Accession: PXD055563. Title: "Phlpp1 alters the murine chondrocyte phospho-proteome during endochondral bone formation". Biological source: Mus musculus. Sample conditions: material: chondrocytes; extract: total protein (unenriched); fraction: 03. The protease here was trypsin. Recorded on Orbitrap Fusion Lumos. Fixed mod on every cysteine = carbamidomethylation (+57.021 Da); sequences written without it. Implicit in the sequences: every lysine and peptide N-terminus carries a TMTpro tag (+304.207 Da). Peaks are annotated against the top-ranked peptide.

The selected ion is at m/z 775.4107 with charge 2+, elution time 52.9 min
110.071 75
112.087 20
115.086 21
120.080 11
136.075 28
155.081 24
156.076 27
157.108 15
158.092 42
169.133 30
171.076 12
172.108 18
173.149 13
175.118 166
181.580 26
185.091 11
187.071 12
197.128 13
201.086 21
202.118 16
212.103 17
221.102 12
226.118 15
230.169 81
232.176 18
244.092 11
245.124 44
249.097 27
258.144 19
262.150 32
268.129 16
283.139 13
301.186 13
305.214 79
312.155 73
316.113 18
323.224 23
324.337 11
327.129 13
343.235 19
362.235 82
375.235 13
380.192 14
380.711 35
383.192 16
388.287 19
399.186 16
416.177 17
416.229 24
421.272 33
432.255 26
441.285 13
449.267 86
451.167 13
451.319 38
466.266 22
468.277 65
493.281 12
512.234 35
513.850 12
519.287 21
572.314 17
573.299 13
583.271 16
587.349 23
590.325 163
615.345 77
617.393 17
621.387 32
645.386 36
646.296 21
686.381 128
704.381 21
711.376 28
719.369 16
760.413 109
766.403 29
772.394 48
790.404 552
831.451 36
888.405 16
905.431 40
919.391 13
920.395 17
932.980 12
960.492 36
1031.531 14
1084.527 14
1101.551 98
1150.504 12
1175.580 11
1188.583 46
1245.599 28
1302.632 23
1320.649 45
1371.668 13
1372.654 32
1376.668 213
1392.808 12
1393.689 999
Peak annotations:
- 175.118: y1
- 262.150: y2
- 375.235: y3
- 432.255: y4
- 519.287: y5
- 590.325: y6
- 719.369: y7
- 790.404: y8
- 905.431: y9
- 1101.551: y11
- 1188.583: y12
- 362.235: b1
- 449.267: b2
- 645.386: b4
- 760.413: b5
- 831.451: b6
- 960.492: b7
- 1031.531: b8
- 1175.580: b10
- 157.108: y1-H2O
- 158.092: y1-NH3
- 245.124: y2-NH3
- 572.314: y6-H2O
- 573.299: y6-NH3
- 772.394: y8-H2O
- 888.405: y9-NH3
- 1084.527: y11-NH3
- 421.272: a2
- 617.393: a4
- 766.403: p-H2O^2
- 258.144: int. SGL
- 312.155: int. PVD
- 316.113: int. DAE
- 383.192: int. PVDA
- 399.186: int. SPVD
- 512.234: int. PVDAE
- 583.271: int. PVDAEA
- 112.087: imm. R-NH3
- 305.214: cleaved tag
Top hit: GSPVDAEASGLSR
Probability: 0.99
Lower-ranked matches: none
Modifications: only the fixed ones
Calculated monoisotopic mass: 1548.8068 Da
Precursor mass error: +0.0 ppm
Share of listed intensity explained: 45%
Cleavages seen: 11 of 12
Source protein: Rho guanine nucleotide exchange factor 40 (Arhgef40, Q3UPH7)
Protein positions: 254-266
Species: Mus musculus
Precursor neutral mass: 1548.807 Da